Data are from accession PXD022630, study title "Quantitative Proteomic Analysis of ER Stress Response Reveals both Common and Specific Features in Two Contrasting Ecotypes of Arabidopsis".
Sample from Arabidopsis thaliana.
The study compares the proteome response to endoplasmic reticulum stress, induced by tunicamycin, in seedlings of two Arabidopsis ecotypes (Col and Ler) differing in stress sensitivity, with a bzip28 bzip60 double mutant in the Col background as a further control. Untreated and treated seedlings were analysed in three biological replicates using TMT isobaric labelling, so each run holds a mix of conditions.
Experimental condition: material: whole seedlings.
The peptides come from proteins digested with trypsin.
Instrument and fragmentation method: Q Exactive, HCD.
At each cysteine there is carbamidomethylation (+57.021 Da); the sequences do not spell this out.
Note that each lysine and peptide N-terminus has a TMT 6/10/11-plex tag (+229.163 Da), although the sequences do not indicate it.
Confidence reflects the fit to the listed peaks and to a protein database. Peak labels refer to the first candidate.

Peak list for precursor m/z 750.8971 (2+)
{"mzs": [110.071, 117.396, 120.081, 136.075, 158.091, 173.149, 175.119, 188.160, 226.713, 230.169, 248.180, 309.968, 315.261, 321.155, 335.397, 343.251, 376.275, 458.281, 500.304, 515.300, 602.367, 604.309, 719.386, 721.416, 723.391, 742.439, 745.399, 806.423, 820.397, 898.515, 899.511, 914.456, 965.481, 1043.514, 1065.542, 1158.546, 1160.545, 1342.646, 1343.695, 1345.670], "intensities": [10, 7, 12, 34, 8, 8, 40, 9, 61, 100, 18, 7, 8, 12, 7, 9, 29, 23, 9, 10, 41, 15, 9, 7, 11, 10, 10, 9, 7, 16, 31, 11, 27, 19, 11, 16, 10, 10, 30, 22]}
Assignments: {"175.12": "y1", "914.46": "y8", "1043.51": "y9", "1158.55": "y10", "343.25": "b1", "458.28": "b2", "745.40": "b5", "965.48": "b7", "158.09": "y1-17", "321.16": "y2-17", "315.26": "a1", "136.08": "Y immonium", "230.17": "tag ion"}
Best match: IDEGTYGVVYR
Match confidence: 99%
Modifications: only the fixed ones | Calculated mass: 1499.7823 Da | Precursor mass error: -1.8 ppm | Cleavages seen: 6 of 10 | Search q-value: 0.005 | Measured neutral mass: 1499.780 Da